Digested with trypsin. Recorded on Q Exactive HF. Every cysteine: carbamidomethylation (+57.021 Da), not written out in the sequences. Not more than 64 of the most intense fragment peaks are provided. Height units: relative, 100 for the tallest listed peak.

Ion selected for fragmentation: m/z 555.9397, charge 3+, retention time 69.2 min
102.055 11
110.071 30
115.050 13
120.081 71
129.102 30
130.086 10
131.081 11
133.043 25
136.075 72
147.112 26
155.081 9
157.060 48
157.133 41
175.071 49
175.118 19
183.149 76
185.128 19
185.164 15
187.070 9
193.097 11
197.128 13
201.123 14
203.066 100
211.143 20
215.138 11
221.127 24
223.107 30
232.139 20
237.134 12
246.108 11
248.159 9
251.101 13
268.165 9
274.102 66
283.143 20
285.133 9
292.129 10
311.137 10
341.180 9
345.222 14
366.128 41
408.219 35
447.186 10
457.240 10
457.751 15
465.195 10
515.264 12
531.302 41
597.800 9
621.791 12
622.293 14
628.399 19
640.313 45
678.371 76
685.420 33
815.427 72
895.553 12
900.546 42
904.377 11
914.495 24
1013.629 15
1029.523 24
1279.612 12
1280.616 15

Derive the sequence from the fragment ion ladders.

Precursor at m/z 555.9397 and 3+, hence neutral mass 1664.797 Da.

Take water plus a proton (19.018) as the start and read the y series from the C-terminus:
y1 175.118: +156.100 = R
y2 232.139: +57.021 = G
y3 345.222: +113.083 = L/I
y4 531.302: +186.080 = W
y5 678.371: +147.069 = F
y6 815.427: +137.056 = H
y7 914.495: +99.068 = V
y8 1029.523: +115.028 = D
y10 1279.612: +250.089 = maybe S + Y; order not shown
From the last y ion to the whole peptide (MH+): 386.19 = residues left unassigned

b series read N-terminus first; origin at a proton (1.007):
b2 203.066: +202.059 = maybe A + M, or D + S; order not shown
b3 274.102: +71.036 = A

Across the two ladders, b 274.102 to the complement of y 1279.612: 113.10 = L/I

So far the sequence reads {202.059}AL{250.089}DVHFWLGR, with masses in place of the unread parts. L = Leu or Ile.

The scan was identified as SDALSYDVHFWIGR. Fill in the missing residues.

202.059 = SD (calculated 202.059)
250.089 = SY (calculated 250.095)
Its calculated mass is 1664.795 Da, and the precursor gives 1664.797.

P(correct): 0.99
What each peak is:
175.118: y1
232.139: y2
345.222: y3
531.302: y4
678.371: y5
815.427: y6
408.219: y6^2
914.495: y7
457.751: y7^2
1029.523: y8
515.264: y8^2
1279.612: y10
640.313: y10^2
203.066: b2
274.102: b3
175.071: a2
246.108: a3
157.133: internal AL-CO
185.128: internal AL
187.070: internal DA
201.123: internal LS
223.107: internal SY-CO
237.134: internal VH
251.101: internal SY
285.133: internal HF
366.128: internal SYD
465.195: internal SYDV
110.071: H immonium
120.081: F immonium
136.075: Y immonium
1280.616: y10 13C